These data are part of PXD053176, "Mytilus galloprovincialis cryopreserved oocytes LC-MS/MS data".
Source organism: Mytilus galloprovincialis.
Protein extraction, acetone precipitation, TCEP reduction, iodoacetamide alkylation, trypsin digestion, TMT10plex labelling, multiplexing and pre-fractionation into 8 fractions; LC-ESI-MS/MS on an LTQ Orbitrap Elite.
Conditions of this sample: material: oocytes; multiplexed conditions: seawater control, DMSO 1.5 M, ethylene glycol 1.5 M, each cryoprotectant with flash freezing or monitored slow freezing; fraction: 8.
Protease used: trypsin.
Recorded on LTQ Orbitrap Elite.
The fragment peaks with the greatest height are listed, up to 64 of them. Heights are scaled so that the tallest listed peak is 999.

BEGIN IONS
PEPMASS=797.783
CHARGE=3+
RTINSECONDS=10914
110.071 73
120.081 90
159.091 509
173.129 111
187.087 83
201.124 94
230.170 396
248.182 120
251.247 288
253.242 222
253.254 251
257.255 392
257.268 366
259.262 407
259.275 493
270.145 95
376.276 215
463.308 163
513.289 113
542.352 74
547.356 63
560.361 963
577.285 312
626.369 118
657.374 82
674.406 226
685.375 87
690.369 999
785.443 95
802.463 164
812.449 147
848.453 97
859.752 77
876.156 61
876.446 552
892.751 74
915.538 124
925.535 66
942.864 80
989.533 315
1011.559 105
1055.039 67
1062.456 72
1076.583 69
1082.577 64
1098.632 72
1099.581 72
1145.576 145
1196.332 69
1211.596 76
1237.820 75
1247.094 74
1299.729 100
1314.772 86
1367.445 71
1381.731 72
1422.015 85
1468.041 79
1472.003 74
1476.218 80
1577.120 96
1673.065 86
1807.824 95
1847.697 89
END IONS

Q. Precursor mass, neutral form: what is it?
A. A neutral mass of 2390.327 Da follows from (m/z − 1.00728) × 3.

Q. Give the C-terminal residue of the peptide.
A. Lysine, symbol K.

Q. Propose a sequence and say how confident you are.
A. (+229.16)-M(+15.99)AEIWLSSLSLIQNPSK(+229.16) (confidence 99%)

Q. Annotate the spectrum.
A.
* 690.369 = b4
* 560.361 = y3
* 876.446 = b5
* 159.091 = imm. W
* 230.170 = whole tag
* 989.533 = b6
* 577.285 = b3
* 674.406 = y4
* 376.276 = y1
* 802.463 = y5
* 463.308 = y2
* 812.449 = b5-CH4SO
* 1145.576 = b8-H2O
* 915.538 = y6
* 626.369 = b4-CH4SO
* 513.289 = b3-CH4SO
* 173.129 = LS-CO internal
* 848.453 = a5
* 785.443 = y5-NH3
* 201.124 = LS internal
* 657.374 = y4-NH3
* 542.352 = y3-H2O
* 1098.632 = y8-NH3
* 925.535 = b6-CH4SO

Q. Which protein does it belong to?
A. Vitellogenin domain-containing protein (MGAL_10B068583, A0A8B6DJL7), residues 278 to 294.

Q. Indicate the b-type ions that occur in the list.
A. b3, b4, b5 and b6.

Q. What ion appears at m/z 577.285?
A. The peak at m/z 577.285 is the ion b3, which here means the first 3 residues (MAE), charge 1+.